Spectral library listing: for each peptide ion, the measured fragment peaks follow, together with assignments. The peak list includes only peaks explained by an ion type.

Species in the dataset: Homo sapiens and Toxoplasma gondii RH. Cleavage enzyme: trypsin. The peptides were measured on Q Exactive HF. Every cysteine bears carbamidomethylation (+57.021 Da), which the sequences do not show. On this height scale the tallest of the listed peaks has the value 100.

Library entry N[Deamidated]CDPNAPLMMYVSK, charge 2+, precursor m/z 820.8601
    mass=136.076 | height=6 | id=imm. Y
    mass=234.146 | height=5 | id=y2+
    mass=276.065 | height=5 | id=b2+
    mass=283.141 | height=7 | id=int(PNA)
    mass=327.133 | height=7 | id=int(DPN)
    mass=342.184 | height=5 | id=int(PLM)
    mass=391.091 | height=8 | id=b3+
    mass=473.223 | height=6 | id=int(PLMM)
    mass=496.278 | height=12 | id=y4+
    mass=627.320 | height=15 | id=y5+
    mass=636.290 | height=20 | id=int(PLMMY)
    mass=673.226 | height=9 | id=b6+
    mass=674.332 | height=5 | id=y12-H2O++
    mass=735.358 | height=18 | id=int(PLMMYV)
    mass=758.363 | height=26 | id=y6+
    mass=871.432 | height=7 | id=y7+
    mass=968.498 | height=100 | id=y8+
    mass=1039.520 | height=37 | id=y9+
    mass=1153.571 | height=18 | id=y10+
    mass=1250.625 | height=52 | id=y11+
Confidence: near certain

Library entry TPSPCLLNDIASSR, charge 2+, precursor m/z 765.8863
    mass=171.113 | height=2 | id=a2+
    mass=175.119 | height=2 | id=y1+
    mass=199.108 | height=3 | id=b2+
    mass=258.091 | height=3 | id=int(PC)
    mass=286.143 | height=2 | id=b3+
    mass=349.187 | height=1 | id=y3+
    mass=371.176 | height=4 | id=int(PCL)
    mass=420.221 | height=4 | id=y4+
    mass=458.211 | height=2 | id=int(SPCL)
    mass=484.261 | height=1 | id=int(PCLL)
    mass=533.307 | height=15 | id=y5+
    mass=623.319 | height=29 | id=y11++
    mass=648.333 | height=10 | id=y6+
    mass=658.324 | height=4 | id=y12-NH3++
    mass=666.835 | height=2 | id=y12++
    mass=713.332 | height=5 | id=int(PCLLND)
    mass=715.368 | height=5 | id=y13++
    mass=751.383 | height=3 | id=b7-H2O+
    mass=757.366 | height=3 | id=precursor-NH3++
    mass=762.374 | height=32 | id=y7+
    mass=875.460 | height=48 | id=y8+
    mass=980.453 | height=6 | id=b9-H2O+
    mass=988.543 | height=49 | id=y9+
    mass=1148.577 | height=39 | id=y10+
    mass=1245.630 | height=100 | id=y11+
    mass=1332.664 | height=50 | id=y12+
Confidence: near certain

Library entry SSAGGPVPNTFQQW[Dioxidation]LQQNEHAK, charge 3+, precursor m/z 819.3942
    mass=212.104 | height=4 | id=int(PN)
    mass=313.151 | height=4 | id=int(PNT)
    mass=355.208 | height=5 | id=y3+
    mass=484.256 | height=3 | id=y4+
    mass=598.296 | height=8 | id=y5+
    mass=709.323 | height=9 | id=y6-NH3+
    mass=716.339 | height=7 | id=int(PNTFQQ)
    mass=721.337 | height=11 | id=y11++
    mass=726.353 | height=16 | id=y6+
    mass=767.362 | height=5 | id=b9+
    mass=845.416 | height=7 | id=y13++
    mass=854.414 | height=28 | id=y7+
    mass=941.941 | height=14 | id=y15-H2O++
    mass=950.954 | height=100 | id=y15++
    mass=967.505 | height=27 | id=y8+
    mass=1168.533 | height=10 | id=y9-NH3+
    mass=1185.563 | height=27 | id=y9+
    mass=1296.598 | height=29 | id=y10-NH3+
    mass=1313.614 | height=18 | id=y10+
    mass=1424.644 | height=12 | id=y11-NH3+
    mass=1441.677 | height=32 | id=y11+
Confidence: very likely